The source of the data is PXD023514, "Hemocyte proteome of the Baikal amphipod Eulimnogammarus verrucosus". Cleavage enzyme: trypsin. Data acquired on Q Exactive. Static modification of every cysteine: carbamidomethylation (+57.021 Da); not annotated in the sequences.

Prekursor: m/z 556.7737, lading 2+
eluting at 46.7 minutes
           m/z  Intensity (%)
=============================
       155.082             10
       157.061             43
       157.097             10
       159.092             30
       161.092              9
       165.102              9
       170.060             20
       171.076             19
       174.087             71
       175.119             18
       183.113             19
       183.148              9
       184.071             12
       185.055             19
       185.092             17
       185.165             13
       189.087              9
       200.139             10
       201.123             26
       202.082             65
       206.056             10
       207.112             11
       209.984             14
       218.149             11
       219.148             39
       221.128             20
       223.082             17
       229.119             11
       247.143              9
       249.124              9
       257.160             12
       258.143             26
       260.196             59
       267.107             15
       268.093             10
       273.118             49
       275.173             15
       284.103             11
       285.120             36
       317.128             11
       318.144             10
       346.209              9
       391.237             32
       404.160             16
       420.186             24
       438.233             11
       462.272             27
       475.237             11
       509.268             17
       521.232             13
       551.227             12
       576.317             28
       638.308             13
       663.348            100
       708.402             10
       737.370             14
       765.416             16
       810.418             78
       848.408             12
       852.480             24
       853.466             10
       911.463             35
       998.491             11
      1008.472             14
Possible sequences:
1. NSTFSNAMLK | near certain, 99%
Modified residues: none
Bond coverage: 8 of 9
Precursor neutral mass: 1111.533 Da
Order not shown by the fragments: L9-K10
Assigned peaks: int. ST-CO at 161.092 | int. ST-H2O at 171.076 | a2 at 174.087 | b2-H2O at 184.071 | b2-NH3 at 185.055 | int. ST at 189.087 | b2 at 202.082 | int. TF-CO at 221.128 | int. TF at 249.124 | y2 at 260.196 | int. SNA at 273.118 | b3-H2O at 285.120 | int. NAM at 317.128 | y3 at 391.237 | int. SNAM at 404.160 | int. FSNA at 420.186 | y4 at 462.272 | y5 at 576.317 | y6 at 663.348 | y7 at 810.418 | y8 at 911.463 | y9 at 998.491